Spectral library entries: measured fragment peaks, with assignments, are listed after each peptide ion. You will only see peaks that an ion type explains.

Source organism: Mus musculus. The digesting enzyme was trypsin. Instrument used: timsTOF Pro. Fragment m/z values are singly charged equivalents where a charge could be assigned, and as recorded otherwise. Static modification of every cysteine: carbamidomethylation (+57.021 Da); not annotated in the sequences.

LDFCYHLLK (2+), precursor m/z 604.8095
229.118 [6] <b2>
251.149 [4] <int HL>
260.196 [8] <y2>
301.129 [4] <int YH>
308.107 [5] <int FC>
364.235 [9] <int HLL>
373.280 [7] <y3>
376.185 [4] <b3>
414.213 [14] <int YHL>
423.132 [11] <int DFC>
461.156 [15] <int CYH>
471.168 [2] <int FCY>
510.338 [18] <y4>
527.298 [7] <int YHLL>
574.241 [17] <int CYHL>
608.225 [16] <int FCYH>
673.402 [52] <y5>
808.340 [9] <a6>
833.430 [100] <y6>
836.338 [43] <b6>
921.431 [7] <a7>
949.422 [27] <b7>
980.500 [81] <y7>
1095.523 [70] <y8>
1208.617 [24] <precursor>
Confidence in the match: 99%